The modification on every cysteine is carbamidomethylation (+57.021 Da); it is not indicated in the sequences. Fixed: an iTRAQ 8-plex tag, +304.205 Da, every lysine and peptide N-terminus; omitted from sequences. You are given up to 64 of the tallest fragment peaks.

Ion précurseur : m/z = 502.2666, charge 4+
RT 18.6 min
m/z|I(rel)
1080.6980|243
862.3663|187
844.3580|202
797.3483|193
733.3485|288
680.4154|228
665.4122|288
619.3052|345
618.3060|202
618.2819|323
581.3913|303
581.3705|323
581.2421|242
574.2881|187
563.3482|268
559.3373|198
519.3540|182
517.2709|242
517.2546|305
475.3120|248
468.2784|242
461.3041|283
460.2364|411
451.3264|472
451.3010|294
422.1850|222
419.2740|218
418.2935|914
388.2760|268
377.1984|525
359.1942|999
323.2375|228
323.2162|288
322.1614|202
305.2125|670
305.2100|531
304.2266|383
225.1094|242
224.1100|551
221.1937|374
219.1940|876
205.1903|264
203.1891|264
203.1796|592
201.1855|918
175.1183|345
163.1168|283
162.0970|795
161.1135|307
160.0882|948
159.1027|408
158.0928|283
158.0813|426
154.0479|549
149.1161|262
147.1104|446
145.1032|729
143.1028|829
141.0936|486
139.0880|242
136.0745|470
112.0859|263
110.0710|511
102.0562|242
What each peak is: {"102.0562": "imm E", "112.0859": "imm R-NH3", "158.0928": "y1-NH3+", "175.1183": "y1+", "305.2125": "cleaved tag", "377.1984": "y3+", "418.2935": "b1+", "460.2364": "y4-CH4SO+", "517.2546": "y5-CH4SO+", "519.3540": "b2+", "581.2421": "y5+", "618.3060": "y6-CH4SO+", "1080.6980": "b4+"}
Best candidate: LTEKEDTGM(ox)AMR (medium); else LTEKEDTGMAM(ox)R (very low)
Protein: Protein-glutamine gamma-glutamyltransferase 2 (TGM2, A0ABI7XYT1)
Protein's organism: Felis catus

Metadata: Biological source: Felis catus. The sample: time: 7 days post-infection. The protease used was trypsin. Spectra from TripleTOF 5600.